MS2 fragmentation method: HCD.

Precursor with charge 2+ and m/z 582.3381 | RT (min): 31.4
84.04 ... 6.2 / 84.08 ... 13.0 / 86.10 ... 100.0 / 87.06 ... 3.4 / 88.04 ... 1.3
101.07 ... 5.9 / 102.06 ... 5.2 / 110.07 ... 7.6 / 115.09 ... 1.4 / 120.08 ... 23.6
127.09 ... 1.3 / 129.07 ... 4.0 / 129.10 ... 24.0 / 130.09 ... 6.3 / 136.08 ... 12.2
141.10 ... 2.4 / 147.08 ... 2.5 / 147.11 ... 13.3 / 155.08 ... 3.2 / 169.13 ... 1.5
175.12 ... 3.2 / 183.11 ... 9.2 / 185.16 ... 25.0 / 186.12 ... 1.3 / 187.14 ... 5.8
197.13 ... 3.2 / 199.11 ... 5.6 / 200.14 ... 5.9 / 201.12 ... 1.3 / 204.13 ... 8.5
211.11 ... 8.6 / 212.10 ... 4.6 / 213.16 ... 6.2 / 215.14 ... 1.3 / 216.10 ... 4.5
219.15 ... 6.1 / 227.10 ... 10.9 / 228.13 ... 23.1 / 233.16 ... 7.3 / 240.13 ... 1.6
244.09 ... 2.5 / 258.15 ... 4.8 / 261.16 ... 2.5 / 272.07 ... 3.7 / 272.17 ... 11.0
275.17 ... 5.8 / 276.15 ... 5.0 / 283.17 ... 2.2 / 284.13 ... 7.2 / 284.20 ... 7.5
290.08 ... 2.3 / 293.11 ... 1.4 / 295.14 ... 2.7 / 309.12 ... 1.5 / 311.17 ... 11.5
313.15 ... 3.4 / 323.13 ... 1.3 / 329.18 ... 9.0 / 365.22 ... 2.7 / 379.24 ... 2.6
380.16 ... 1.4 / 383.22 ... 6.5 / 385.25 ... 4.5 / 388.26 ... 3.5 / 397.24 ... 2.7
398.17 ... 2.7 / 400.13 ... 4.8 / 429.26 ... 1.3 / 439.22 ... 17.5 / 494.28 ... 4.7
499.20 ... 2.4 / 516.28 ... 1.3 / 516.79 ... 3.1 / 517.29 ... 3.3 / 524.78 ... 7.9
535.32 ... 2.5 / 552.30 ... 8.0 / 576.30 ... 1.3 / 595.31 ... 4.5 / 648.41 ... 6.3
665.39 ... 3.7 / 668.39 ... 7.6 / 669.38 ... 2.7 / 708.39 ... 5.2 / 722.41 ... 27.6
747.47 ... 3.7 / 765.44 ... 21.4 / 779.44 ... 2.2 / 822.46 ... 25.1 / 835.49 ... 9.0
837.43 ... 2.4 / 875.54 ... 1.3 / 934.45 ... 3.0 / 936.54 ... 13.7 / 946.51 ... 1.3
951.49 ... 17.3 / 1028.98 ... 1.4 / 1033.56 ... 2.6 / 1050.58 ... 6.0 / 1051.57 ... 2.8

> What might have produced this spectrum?
LNTIGLIYEK (prob. 99%)

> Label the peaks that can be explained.
84.04 E-H2O immonium
84.08 K-NH3 immonium
86.10 L/I immonium
87.06 N immonium
102.06 E immonium
129.10 y1-H2O
130.09 y1-NH3
136.08 Y immonium
147.11 y1
187.14 int TI-CO
197.13 int TI-H2O
200.14 a2
211.11 b2-NH3
215.14 int TI
216.10 int NT
228.13 b2
258.15 y2-H2O
276.15 y2
284.20 int IGL
293.11 int YE
311.17 b3-H2O
329.18 b3
439.22 y3
516.79 y9-H2O 2+
517.29 y9-H2O 2+ isotope
552.30 y4
665.39 y5
722.41 y6
835.49 y7
936.54 y8
1033.56 y9-NH3
1050.58 y9

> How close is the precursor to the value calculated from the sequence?
The m/z calculates to 582.3372, so the error is +1.6 ppm.

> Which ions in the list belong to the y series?
y1, y2, y3, y4, y5, y6, y7, y8 and y9.